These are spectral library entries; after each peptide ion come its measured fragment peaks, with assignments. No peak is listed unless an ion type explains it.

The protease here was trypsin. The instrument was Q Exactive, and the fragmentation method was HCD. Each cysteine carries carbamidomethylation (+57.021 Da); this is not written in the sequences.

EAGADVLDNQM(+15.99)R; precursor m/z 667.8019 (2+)
101.071	29	imm Q
102.055	20	a(1)
173.091	36	a(2)
175.118	60	y(1)
183.075	28	b(2)-H2O
201.087	38	b(2)
244.092	58	internal GAD
258.107	18	b(3)
311.133	34	b(4)-H2O
426.159	76	b(5)-H2O
564.254	30	y(4)
615.282	43	y(5)-CH4SO
679.278	72	y(5)
728.367	39	y(6)-CH4SO
792.363	100	y(6)
891.435	30	y(7)
1006.456	46	y(8)
Reliability: confident, 99%

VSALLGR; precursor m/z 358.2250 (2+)
72.081	100	imm V
86.097	78	imm L/I
159.112	24	a(2)
169.095	9	b(2)-H2O
175.118	16	y(1)
187.107	16	b(2)
232.141	8	y(2)
240.134	9	b(3)-H2O
345.223	17	y(3)
458.306	13	y(4)
529.343	39	y(5)
616.374	42	y(6)
Reliability: confident, 98%

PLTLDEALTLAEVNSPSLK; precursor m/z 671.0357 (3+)
183.148	23	a(2)
187.144	21	internal LT-CO
197.128	24	internal LT-H2O
201.086	22	internal EA
201.122	19	internal SL
215.138	32	internal LT
444.279	48	y(4)
513.312	51	y(5)-H2O
531.312	27	y(5)
540.308	34	b(5)
628.332	29	y(6)-NH3
645.354	59	y(6)
669.346	21	b(6)
740.376	43	b(7)
744.425	60	y(7)
853.468	23	b(8)
873.464	78	y(8)
936.499	72	b(9)-H2O
944.499	100	y(9)
954.514	34	b(9)
1057.592	28	y(10)
Reliability: confident, 99%